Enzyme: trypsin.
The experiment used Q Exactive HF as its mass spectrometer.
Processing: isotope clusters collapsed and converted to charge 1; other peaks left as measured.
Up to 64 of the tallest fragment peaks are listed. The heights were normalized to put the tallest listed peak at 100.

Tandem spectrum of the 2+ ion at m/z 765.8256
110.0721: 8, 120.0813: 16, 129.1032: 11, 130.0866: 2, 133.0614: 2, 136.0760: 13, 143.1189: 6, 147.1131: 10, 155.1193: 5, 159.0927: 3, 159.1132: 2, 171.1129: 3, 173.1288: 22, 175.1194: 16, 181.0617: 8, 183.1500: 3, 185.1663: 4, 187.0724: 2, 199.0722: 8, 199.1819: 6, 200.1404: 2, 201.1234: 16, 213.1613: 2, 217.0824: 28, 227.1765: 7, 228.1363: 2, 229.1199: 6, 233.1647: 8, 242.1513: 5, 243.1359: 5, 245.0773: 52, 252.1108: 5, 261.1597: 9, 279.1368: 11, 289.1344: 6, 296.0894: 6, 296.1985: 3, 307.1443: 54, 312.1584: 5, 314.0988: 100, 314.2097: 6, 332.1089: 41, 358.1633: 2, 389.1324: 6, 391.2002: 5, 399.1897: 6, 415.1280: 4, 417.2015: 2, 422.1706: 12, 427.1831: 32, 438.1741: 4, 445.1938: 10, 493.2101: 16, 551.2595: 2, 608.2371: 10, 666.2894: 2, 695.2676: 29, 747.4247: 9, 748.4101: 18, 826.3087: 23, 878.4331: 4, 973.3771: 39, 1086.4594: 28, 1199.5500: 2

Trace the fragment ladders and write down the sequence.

Precursor neutral mass is 1529.637 Da (m/z 765.8256, charge state 2+).

From a start of water plus a proton (19.018), the y ions read from the C-terminal end:
y1 147.1131: +128.0953 = K
y2 307.1443: +160.0312 = C(+57.02)
y3 422.1706: +115.0263 = D
y4 493.2101: +71.0395 = A
y5 608.2371: +115.0270 = D
y6 695.2676: +87.0305 = S
y7 826.3087: +131.0411 = M
y8 973.3771: +147.0684 = F
y9 1086.4594: +113.0823 = L/I
y10 1199.5500: +113.0906 = L/I
Delta (MH+ - last y): 331.09 = a gap (residues unknown)

b-ion ladder, read starting at the N-terminus, from a single proton (1.007):
b2 245.0773: +244.0700 = a mass that would fit D + E, or M(+15.99) + P
b3 332.1089: +87.0316 = S
b4 445.1938: +113.0849 = L/I

Putting the steps together: {244.0700}SLLFMSDADC[+57.0215]K. This is not a full sequence. Read L as L or I.

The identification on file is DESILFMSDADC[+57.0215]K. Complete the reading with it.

The gap of 244.0700 is DE, calculated 244.070.
Its calculated mass is 1529.638 Da, and the precursor gives 1529.637.

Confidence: 99%
Peak identities:
y1: 147.1131
y2: 307.1443
y3: 422.1706
y4: 493.2101
y5: 608.2371
y6: 695.2676
y7: 826.3087
y8: 973.3771
y9: 1086.4594
y10: 1199.5500
b2: 245.0773
b3: 332.1089
b4: 445.1938
y1-18: 129.1032
y1-17: 130.0866
y2-18: 289.1344
b3-18: 314.0988
b4-18: 427.1831
a2: 217.0824
a4: 417.2015
int. SI-28: 173.1288
int. DA: 187.0724
int. IL-28: 199.1819
int. SI: 201.1234
int. IL: 227.1765
int. LF-28: 233.1647
int. LF: 261.1597
int. SIL-18: 296.1985
int. SIL: 314.2097
int. SDAD: 389.1324
Imm-F: 120.0813